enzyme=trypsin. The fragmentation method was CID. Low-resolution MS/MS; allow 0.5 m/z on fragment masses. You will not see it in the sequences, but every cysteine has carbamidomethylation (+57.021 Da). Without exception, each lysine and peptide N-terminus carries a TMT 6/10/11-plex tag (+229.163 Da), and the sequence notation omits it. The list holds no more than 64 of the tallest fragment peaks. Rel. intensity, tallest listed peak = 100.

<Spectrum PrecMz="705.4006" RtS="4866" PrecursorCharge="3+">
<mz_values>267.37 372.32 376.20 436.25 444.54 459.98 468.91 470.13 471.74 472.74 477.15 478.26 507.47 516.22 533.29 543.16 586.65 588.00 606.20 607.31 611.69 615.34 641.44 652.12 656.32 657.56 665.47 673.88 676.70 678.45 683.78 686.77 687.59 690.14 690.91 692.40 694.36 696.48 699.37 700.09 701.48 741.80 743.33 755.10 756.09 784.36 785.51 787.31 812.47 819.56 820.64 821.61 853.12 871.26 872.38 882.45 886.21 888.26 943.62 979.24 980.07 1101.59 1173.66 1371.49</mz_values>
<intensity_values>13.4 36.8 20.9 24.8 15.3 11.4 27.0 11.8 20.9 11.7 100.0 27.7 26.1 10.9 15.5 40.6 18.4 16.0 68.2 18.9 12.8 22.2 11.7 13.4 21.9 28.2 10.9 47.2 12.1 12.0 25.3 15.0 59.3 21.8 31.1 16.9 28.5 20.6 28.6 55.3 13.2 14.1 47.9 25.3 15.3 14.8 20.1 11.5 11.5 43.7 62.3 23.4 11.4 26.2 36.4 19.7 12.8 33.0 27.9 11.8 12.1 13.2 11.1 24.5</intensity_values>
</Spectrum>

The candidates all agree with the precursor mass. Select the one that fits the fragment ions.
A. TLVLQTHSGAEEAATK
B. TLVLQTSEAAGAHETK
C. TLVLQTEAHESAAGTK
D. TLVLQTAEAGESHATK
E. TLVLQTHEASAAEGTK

Candidate B. The b and y ions that match come to 10 for A, 19 for B, 13 for C, 9 for D and 12 for E.

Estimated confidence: 99%
Peak assignments: y4++ (372.32), y1+ (376.20), y6++ (436.25), y7++ (471.74), y2+ (477.15), y2+ isotope (478.26), y8++ (507.47), b3+ (543.16), b9++ (586.65), y3+ (606.20), y3+ isotope (607.31), y10++ (615.34), b4+ (656.32), b12++ (686.77), precursor-H2O+++ (699.37), y4+ (743.33), b13++ (755.10), b5+ (784.36), b14++ (819.56), y6+ (871.26), b8+ (1101.59), b12+ (1371.49)